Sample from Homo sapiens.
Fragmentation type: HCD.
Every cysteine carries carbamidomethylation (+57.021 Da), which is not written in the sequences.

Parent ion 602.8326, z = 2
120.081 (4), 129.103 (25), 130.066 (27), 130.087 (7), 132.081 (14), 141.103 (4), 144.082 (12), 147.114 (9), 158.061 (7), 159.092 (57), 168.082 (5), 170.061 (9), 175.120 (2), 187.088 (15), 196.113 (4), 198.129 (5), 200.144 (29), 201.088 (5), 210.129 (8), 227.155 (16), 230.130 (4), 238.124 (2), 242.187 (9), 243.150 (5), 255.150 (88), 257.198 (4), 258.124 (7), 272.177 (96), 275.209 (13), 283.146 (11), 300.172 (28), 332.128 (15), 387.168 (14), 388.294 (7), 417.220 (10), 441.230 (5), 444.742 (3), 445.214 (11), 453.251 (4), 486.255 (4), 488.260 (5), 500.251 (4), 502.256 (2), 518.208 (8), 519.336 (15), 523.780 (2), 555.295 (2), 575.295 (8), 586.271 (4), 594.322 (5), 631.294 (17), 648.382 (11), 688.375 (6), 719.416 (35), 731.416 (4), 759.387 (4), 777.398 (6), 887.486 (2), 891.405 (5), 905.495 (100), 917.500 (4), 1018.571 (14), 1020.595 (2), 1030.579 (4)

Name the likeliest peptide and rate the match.
WLWAEMLKK - 99%

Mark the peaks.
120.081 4 ?
129.103 25 y1-H2O
130.066 27 ?
130.087 7 y1-NH3
132.081 14 ?
141.103 4 ?
144.082 12 ?
147.114 9 y1
158.061 7 ?
159.092 57 imm W
168.082 5 ?
170.061 9 ?
175.120 2 ?
187.088 15 ?
196.113 4 ?
198.129 5 ?
200.144 29 ?
201.088 5 AE internal
210.129 8 ?
227.155 16 ?
230.130 4 WA-CO internal
238.124 2 ?
242.187 9 LK internal
243.150 5 ?
255.150 88 ?
257.198 4 y2-H2O
258.124 7 WA internal
272.177 96 a2
275.209 13 y2
283.146 11 ?
300.172 28 b2
332.128 15 AEM internal
387.168 14 WAE internal
388.294 7 y3
417.220 10 ?
441.230 5 ?
444.742 3 y7-NH3(2+)
445.214 11 AEML internal
453.251 4 y7(2+)
486.255 4 b3
488.260 5 ?
500.251 4 LWAE internal
502.256 2 ?
518.208 8 WAEM internal
519.336 15 y4
523.780 2 ?
555.295 2 ?
575.295 8 ?
586.271 4 ?
594.322 5 prec-NH3(2+)
631.294 17 ?
648.382 11 y5
688.375 6 ?
719.416 35 y6
731.416 4 ?
759.387 4 ?
777.398 6 ?
887.486 2 y7-H2O
891.405 5 ?
905.495 100 y7
917.500 4 ?
1018.571 14 ?
1020.595 2 ?
1030.579 4 ?

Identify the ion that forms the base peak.
At m/z 905.495 the ion is y7, which denotes the last 7 residues (WAEMLKK), charge 1+.

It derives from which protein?
THO complex subunit 6 (THOC6, Q86W42), residues 100 to 108.